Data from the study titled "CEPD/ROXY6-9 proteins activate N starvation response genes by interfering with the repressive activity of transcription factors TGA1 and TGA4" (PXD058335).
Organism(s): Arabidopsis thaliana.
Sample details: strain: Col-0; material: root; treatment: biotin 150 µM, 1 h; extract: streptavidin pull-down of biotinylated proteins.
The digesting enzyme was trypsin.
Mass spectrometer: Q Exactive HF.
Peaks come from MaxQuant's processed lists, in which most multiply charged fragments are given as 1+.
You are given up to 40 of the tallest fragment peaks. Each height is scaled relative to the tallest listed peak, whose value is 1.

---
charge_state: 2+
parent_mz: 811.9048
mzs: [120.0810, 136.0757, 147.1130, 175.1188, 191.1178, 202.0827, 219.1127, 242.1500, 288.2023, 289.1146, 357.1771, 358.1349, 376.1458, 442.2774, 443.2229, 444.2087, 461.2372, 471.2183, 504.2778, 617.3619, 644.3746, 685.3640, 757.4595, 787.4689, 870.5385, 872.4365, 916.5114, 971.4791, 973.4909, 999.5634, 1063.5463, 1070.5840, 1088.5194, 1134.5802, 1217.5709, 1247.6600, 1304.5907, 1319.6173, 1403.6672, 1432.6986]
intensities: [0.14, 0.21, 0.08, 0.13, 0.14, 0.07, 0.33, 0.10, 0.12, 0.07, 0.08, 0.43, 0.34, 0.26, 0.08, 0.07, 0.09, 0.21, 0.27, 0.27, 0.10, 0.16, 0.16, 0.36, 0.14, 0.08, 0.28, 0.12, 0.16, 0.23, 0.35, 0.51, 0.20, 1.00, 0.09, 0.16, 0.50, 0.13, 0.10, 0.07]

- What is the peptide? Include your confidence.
  SSNSIAM[+15.9949]EGILSELR (confidence 0.99)

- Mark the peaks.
  y10 at 1134.5802, y10-CH4SO at 1070.5840, b4-H2O at 358.1349, y7 at 787.4689, y9 at 1063.5463, b4 at 376.1458, y8 at 916.5114, y4 at 504.2778, y5 at 617.3619, b5-H2O at 471.2183, y11 at 1247.6600, y1 at 175.1188, y2 at 288.2023, b3 at 289.1146, internal SN at 202.0827